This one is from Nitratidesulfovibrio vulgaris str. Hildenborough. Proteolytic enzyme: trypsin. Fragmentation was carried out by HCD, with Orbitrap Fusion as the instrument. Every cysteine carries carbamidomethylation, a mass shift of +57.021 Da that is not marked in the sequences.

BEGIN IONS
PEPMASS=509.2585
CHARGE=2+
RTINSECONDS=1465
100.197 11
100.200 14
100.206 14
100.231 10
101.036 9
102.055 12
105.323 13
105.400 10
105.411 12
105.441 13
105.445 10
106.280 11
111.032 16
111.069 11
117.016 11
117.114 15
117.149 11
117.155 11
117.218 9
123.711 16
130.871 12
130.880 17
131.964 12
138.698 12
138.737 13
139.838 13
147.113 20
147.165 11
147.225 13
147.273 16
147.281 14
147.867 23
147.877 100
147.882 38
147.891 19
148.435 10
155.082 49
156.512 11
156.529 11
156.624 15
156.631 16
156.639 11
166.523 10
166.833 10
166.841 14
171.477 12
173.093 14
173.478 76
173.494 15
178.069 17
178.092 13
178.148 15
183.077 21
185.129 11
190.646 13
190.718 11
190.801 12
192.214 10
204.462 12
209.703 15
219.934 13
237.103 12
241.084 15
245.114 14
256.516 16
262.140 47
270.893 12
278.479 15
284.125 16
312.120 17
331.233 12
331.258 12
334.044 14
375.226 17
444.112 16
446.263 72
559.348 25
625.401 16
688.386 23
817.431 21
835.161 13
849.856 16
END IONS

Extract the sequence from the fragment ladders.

The precursor ion at m/z 509.2585 carries charge 2+, so its neutral mass is 1016.502 Da.

y ladder, read from the C-terminal end, beginning with water plus a proton (19.018):
y1 147.113: +128.095 = K
y2 262.140: +115.027 = D
y3 375.226: +113.086 = L/I
y4 446.263: +71.037 = A
y5 559.348: +113.085 = L/I
y6 688.386: +129.038 = E
y7 817.431: +129.045 = E
From the final y ion to the full peptide (MH+): 200.08 = a gap that fits A + E (order open)

That gives <gap 200.08>EELALDK; these steps do not settle the rest. L = Leu or Ile.

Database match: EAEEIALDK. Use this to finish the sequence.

Gap 200.08 -> EA (200.080)
Its calculated mass is 1016.503 Da, and the precursor gives 1016.502.

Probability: 99%
Peak identities:
m/z 446.26: y4
m/z 262.14: y2
m/z 559.35: y5
m/z 688.39: y6
m/z 183.08: b2-H2O
m/z 817.43: y7
m/z 147.11: y1
m/z 375.23: y3
m/z 312.12: b3-H2O
m/z 245.11: y2-NH3
m/z 173.09: a2
m/z 102.06: a1